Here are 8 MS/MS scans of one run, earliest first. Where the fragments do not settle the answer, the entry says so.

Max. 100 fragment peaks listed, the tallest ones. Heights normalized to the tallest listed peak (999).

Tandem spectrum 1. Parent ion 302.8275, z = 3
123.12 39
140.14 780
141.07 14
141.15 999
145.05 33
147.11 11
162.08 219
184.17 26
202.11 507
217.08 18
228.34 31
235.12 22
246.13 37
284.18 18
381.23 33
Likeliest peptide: ADEPLPHK
Probability correct: 90%
Cleavages seen: 3 of 7
Labelled peaks: y1 at 147.11 | y2 at 284.18 | y3 at 381.23

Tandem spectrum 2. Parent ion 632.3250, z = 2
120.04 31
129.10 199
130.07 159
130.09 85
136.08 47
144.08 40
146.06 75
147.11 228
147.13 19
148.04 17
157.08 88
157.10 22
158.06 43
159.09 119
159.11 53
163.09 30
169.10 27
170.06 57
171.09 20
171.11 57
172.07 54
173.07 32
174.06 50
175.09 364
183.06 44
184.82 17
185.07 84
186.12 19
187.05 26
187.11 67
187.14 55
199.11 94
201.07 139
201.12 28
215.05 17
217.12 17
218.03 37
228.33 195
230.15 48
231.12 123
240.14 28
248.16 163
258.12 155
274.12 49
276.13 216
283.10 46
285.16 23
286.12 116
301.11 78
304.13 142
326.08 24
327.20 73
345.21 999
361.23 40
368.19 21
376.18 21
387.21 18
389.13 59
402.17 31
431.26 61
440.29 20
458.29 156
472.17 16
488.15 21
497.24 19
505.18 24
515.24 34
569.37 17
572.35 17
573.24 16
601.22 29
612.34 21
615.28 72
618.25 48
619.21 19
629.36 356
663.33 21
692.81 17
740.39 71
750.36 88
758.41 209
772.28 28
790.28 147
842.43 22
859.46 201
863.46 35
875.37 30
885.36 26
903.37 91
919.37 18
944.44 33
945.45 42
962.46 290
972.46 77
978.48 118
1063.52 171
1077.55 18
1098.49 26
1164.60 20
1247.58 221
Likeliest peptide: VSVDLSSSLNDK
Probability correct: 90%
Cleavages seen: 8 of 11
Labelled peaks: y1-H2O at 129.10 | y1-NH3 at 130.09 | y1 at 147.11 | a2 at 159.11 | b2-H2O at 169.10 | b2 at 187.11 | y3 at 376.18 | y6 at 663.33 | y7 at 750.36 | y8 at 863.46 | y9 at 978.48 | y10 at 1077.55 | y11 at 1164.60

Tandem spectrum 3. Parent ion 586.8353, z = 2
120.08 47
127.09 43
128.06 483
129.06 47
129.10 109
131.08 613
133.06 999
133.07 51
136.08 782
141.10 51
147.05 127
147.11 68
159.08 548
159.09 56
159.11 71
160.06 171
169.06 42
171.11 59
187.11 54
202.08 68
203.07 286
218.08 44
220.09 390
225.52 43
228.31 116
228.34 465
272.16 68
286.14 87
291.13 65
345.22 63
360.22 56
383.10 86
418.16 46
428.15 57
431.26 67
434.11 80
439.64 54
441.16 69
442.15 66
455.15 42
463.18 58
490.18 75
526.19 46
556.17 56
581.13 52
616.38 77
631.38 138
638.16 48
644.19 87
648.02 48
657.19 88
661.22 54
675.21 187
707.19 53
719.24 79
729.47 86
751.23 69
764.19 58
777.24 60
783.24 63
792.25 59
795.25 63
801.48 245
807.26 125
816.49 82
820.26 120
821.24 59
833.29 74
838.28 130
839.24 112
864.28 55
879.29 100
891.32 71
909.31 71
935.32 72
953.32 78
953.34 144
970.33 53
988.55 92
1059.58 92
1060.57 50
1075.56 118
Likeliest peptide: LGDASLIQTVR
Probability correct: 90%
Cleavages seen: 6 of 10
Labelled peaks: b2 at 171.11 | b3 at 286.14 | y5 at 616.38 | y6 at 729.47 | y7 at 816.49 | y10 at 1059.58

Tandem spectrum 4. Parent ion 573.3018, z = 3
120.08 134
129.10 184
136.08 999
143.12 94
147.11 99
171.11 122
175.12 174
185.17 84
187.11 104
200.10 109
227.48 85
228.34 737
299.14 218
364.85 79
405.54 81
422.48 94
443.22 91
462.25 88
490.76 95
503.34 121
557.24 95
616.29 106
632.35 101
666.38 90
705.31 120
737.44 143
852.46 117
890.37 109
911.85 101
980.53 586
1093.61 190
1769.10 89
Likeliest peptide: YYQAVIGADYALSKR
Probability correct: 99%
Cleavages seen: 8 of 14
Labelled peaks: Y immonium at 136.08 | int. AV-CO at 143.12 | int. AV at 171.11 | y1 at 175.12 | int. QA at 200.10 | a2 at 299.14 | y8 2+ at 462.25 | y9 2+ at 490.76 | y4 at 503.34 | y12 2+ at 632.35 | y6 at 737.44 | y7 at 852.46 | y9 at 980.53 | y10 at 1093.61

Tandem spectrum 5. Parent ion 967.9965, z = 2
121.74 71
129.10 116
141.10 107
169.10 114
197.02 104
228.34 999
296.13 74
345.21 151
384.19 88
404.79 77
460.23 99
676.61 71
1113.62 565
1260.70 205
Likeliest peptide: TNPAYQFPETTTGPAVIK
Probability correct: 60%
Labelled peaks: y1-H2O at 129.10 | b3-NH3 at 296.13 | b4 at 384.19 | y11 at 1113.62 | y12 at 1260.70

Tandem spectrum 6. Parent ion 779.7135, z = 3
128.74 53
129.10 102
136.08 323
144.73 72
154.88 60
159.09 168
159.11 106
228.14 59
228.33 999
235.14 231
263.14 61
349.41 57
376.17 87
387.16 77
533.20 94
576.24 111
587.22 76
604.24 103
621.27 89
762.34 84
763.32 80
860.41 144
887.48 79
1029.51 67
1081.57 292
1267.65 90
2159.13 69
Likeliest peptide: YVQNISSDYWGHDINALSVR
Probability correct: 90%
Cleavages seen: 5 of 19
Labelled peaks: Y immonium at 136.08 | W immonium at 159.09 | a2 at 235.14 | b2 at 263.14 | y15 2+ at 860.41 | y8 at 887.48 | y10 at 1081.57 | y11 at 1267.65

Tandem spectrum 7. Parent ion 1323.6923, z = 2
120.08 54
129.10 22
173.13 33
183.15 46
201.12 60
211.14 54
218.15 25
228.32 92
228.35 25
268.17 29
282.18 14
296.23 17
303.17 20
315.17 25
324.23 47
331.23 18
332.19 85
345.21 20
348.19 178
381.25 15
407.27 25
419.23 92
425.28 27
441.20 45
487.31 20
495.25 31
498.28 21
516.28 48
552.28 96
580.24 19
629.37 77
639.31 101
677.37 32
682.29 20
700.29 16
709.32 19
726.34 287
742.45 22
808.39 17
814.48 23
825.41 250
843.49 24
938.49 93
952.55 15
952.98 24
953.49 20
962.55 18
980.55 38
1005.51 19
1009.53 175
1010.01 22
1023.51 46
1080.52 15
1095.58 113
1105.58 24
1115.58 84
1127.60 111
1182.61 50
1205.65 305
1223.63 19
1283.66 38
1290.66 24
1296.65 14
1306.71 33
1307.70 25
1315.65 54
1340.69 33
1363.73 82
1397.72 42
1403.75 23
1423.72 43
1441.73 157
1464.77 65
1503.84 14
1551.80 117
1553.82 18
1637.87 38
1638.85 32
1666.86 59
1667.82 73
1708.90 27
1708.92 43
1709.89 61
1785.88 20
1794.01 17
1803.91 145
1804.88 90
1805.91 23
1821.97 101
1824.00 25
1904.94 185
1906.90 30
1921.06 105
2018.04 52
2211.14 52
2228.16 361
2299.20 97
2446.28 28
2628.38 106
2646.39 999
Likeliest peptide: SLFAPIITHDSTGTPVAIVSSGYNAK
Probability correct: 99%
Cleavages seen: 22 of 25
Labelled peaks: F immonium at 120.08 | y1-H2O at 129.10 | a2 at 173.13 | int. PI-CO at 183.15 | b2 at 201.12 | int. PI at 211.14 | y2 at 218.15 | int. PVA at 268.17 | int. API at 282.18 | y3-NH3 at 315.17 | int. PII at 324.23 | y3 at 332.19 | b3 at 348.19 | int. PVAI at 381.25 | b4 at 419.23 | int. PIIT at 425.28 | y4 at 495.25 | b5-H2O at 498.28 | b5 at 516.28 | y5 at 552.28 | b6 at 629.37 | y6 at 639.31 | int. PIITHD at 677.37 | y7-NH3 at 709.32 | y7 at 726.34 | b7 at 742.45 | y8-NH3 at 808.39 | y8 at 825.41 | b8 at 843.49 | y9 at 938.49 | y19 2+ at 952.98 | b9-H2O at 962.55 | b9 at 980.55 | y10 at 1009.53 | b10 at 1095.58 | y22-H2O 2+ at 1105.58 | b11 at 1182.61 | y12 at 1205.65 | y24 2+ at 1223.63 | b12 at 1283.66 | y13 at 1306.71 | b13 at 1340.69 | y14 at 1363.73 | b14-H2O at 1423.72 | b14 at 1441.73 | y15 at 1464.77 | y16 at 1551.80 | b16 at 1637.87 | y17 at 1666.86 | b17 at 1708.90 | y18-H2O at 1785.88 | y18 at 1803.91 | b18 at 1821.97 | y19 at 1904.94 | b19 at 1921.06 | y20 at 2018.04 | y22-NH3 at 2211.14 | y22 at 2228.16 | y23 at 2299.20 | y24 at 2446.28 | p at 2646.39

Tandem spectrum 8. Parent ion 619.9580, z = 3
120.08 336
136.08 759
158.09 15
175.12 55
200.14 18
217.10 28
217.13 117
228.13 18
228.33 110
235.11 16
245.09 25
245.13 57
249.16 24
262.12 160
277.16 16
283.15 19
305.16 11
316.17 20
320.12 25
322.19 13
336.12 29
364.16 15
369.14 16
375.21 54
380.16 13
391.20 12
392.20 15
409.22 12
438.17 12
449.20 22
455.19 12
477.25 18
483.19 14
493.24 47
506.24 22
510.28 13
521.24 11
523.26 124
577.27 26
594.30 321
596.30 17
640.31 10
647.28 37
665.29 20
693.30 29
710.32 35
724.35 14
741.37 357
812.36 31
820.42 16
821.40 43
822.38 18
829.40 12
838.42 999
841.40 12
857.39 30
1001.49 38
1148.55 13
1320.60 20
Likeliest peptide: FNLYGDFYPFANSFR
Probability correct: 99%
Cleavages seen: 12 of 14
Labelled peaks: F immonium at 120.08 | Y immonium at 136.08 | y1-NH3 at 158.09 | y1 at 175.12 | int. NL-CO at 200.14 | int. SF-H2O at 217.10 | int. PF-CO at 217.13 | int. NL at 228.13 | int. SF at 235.11 | b2-NH3 at 245.09 | int. PF at 245.13 | int. LY-CO at 249.16 | b2 at 262.12 | int. LY at 277.16 | y2-NH3 at 305.16 | int. PFA at 316.17 | int. GDF at 320.12 | y2 at 322.19 | int. YGD at 336.12 | b3 at 375.21 | int. NLY at 391.20 | y3-NH3 at 392.20 | y3 at 409.22 | int. LYGD at 449.20 | int. YGDF at 483.19 | y4-NH3 at 506.24 | b4-NH3 at 521.24 | y4 at 523.26 | y5 at 594.30 | b6 at 710.32 | y6-NH3 at 724.35 | y6 at 741.37 | y7-H2O at 820.42 | y7-NH3 at 821.40 | y7 at 838.42 | b7 at 857.39 | y8 at 1001.49 | y9 at 1148.55 | y11 at 1320.60

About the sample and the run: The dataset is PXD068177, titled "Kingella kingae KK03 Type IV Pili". Sample organism: Kingella kingae PYKK081. Experimental condition: strain: KK03; genotype: wild type; material: purified type IV pili; medium: chocolate agar. Digestion protease: trypsin. These spectra were measured on Orbitrap Exploris 480.